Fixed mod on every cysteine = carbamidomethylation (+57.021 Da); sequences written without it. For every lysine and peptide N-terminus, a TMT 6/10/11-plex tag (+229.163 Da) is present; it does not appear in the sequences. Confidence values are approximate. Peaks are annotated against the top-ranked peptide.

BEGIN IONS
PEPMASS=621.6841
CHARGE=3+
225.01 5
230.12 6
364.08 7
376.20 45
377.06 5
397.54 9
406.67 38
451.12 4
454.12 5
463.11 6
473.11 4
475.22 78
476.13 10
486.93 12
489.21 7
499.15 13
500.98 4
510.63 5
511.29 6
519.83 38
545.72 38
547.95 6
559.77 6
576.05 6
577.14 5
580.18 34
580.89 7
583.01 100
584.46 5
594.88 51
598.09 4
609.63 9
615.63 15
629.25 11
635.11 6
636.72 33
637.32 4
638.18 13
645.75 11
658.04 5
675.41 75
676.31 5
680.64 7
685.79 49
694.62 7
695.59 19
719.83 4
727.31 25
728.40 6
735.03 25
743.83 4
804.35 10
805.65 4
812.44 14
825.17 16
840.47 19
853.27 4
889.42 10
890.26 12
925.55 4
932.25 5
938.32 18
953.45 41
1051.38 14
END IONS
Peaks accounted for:
* 376.20 = y1
* 475.22 = y2
* 675.41 = y4
* 812.44 = y5
* 406.67 = y5(2+)
* 925.55 = y6
* 463.11 = y6(2+)
* 519.83 = y7(2+)
* 825.17 = b5
* 938.32 = b6
* 1051.38 = b7
* 594.88 = b8(2+)
* 638.18 = b9(2+)
* 499.15 = b3-H3PO4
* 727.31 = b5-H3PO4
* 953.45 = b7-H3PO4
* 545.72 = b8-H3PO4(2+)
* 629.25 = b9-H2O(2+)
* 645.75 = b10-H3PO4(2+)
* 685.79 = b10-H2O(2+)
* 695.59 = b11-H3PO4(2+)
* 615.63 = parent-H2O(3+)
* 377.06 = y1+i
* 476.13 = y2+i
* 676.31 = y4+i
* 728.40 = b5-H3PO4+i
Possible sequences: {"EAS[+79.9663]IDILHSIVK": 0.99}
Protein: 26S proteasome non-ATPase regulatory subunit 11 (PSMD11, O00231)
Protein positions: 21-32
Organism: Homo sapiens
Observed mass: 1862.030 Da

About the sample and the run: The sample originates from Homo sapiens. The sample: material: liver biopsy; clinical group: chronic hepatitis C virus infection; treatment: before and after direct-acting antiviral therapy mixed in TMT plex. The spectra were recorded on Orbitrap Fusion. MS2 resolution: low (0.5 m/z tolerance).